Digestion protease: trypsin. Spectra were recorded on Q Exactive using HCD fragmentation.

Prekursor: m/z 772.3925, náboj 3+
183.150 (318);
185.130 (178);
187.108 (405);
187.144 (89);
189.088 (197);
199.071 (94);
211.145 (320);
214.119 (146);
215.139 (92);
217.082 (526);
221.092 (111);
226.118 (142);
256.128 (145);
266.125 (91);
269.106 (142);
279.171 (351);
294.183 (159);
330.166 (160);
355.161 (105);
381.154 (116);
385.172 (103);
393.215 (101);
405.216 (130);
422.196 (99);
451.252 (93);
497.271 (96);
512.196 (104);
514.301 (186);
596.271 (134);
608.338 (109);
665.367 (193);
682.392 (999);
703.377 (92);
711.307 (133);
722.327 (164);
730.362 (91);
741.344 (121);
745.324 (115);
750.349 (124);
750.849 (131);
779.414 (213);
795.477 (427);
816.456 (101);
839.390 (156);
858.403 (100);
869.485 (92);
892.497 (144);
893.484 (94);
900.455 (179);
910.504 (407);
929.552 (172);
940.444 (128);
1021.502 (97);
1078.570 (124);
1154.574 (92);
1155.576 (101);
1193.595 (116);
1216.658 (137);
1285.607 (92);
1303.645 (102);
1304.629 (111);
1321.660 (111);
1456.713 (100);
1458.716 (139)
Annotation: 187.11: b2, 779.41: y6, 665.37: y5, 900.46: y14²⁺, 722.33: internal PIMHQD, 330.17: internal SEL, 294.18: y2, 256.13: b3-H2O, 892.50: y7, 1458.72: y11, 405.22: y3-H2O, 1078.57: y8, 381.15: internal HQD, 1193.60: y9, 1321.66: y10, 1304.63: y10-NH3, 608.34: y4, 512.20: internal MHQD, 385.17: b4-H2O, 1303.65: y10-H2O, 1021.50: y16²⁺
Sequences that fit: {"SVSELPIMHQDWLNGK[Carbamidomethyl]EFK": "70%"}
Precursor neutral mass: 2314.156 Da